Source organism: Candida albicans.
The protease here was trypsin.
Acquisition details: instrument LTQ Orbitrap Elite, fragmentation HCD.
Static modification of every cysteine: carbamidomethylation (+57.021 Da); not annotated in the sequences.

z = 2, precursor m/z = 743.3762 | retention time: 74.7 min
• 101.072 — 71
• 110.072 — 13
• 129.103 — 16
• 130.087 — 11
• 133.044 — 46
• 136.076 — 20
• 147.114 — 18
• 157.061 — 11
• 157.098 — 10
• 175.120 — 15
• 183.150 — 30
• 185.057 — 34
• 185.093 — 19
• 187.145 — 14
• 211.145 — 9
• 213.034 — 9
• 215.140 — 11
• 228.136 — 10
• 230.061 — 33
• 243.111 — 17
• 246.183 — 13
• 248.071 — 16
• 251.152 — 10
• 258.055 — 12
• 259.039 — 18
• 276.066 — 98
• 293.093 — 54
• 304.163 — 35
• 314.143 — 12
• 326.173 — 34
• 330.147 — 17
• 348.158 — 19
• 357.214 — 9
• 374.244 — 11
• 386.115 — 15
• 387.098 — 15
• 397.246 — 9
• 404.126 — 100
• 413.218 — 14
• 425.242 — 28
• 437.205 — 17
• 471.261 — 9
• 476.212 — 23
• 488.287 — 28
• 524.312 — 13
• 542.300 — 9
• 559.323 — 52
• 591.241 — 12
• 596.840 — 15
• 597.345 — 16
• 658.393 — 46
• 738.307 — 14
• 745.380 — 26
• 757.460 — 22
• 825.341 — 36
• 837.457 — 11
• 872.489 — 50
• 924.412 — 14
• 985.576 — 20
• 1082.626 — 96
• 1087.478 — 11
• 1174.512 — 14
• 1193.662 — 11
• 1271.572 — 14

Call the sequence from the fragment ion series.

Precursor at m/z 743.3762 and 2+, hence neutral mass 1484.738 Da.

Beginning at water plus a proton (19.018), read the y ions from the C-terminus:
y1 147.114: +128.096 = K
y2 246.183: +99.069 = V
y3 374.244: +128.061 = Q
y4 488.287: +114.043 = N
y5 559.323: +71.036 = A
y6 658.393: +99.070 = V
y7 757.460: +99.067 = V
y8 872.489: +115.029 = D
y9 985.576: +113.087 = L/I
y10 1082.626: +97.050 = P
From the end of the y ladder to the whole peptide (MH+): 403.12 = a gap of unknown composition

Reading the b ions from the N-terminus, with a proton (1.007) as the start:
b2 276.066: +275.059 = a gap consistent with C(+57.02) + D
b3 404.126: +128.060 = Q

Sequence with mass gaps: (275.059 Da)QPLDVVANQVK. L = Leu or Ile.

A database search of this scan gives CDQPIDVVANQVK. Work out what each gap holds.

Gap 275.059 -> C[+57.0215]D (275.058)
Its calculated mass is 1484.729 Da, and the precursor gives 1484.738.

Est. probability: 0.99
Identified fragments: 101.072 = imm(Q), 129.103 = y1-H2O, 130.087 = y1-NH3, 133.044 = a1, 147.114 = y1, 183.150 = int(PI-CO), 211.145 = int(PI), 228.136 = int(QV), 243.111 = int(NQ), 246.183 = y2, 248.071 = a2, 258.055 = b2-H2O, 276.066 = b2, 326.173 = int(PID), 357.214 = y3-NH3, 374.244 = y3, 386.115 = b3-H2O, 387.098 = b3-NH3, 404.126 = b3, 413.218 = int(VANQ), 425.242 = int(PIDV), 471.261 = y4-NH3, 488.287 = y4, 524.312 = int(PIDVV), 542.300 = y5-NH3, 559.323 = y5, 596.840 = y11-H2O^2, 597.345 = y11-H2O^2 iso1, 658.393 = y6, 757.460 = y7, 872.489 = y8, 985.576 = y9, 1082.626 = y10, 1193.662 = y11-NH3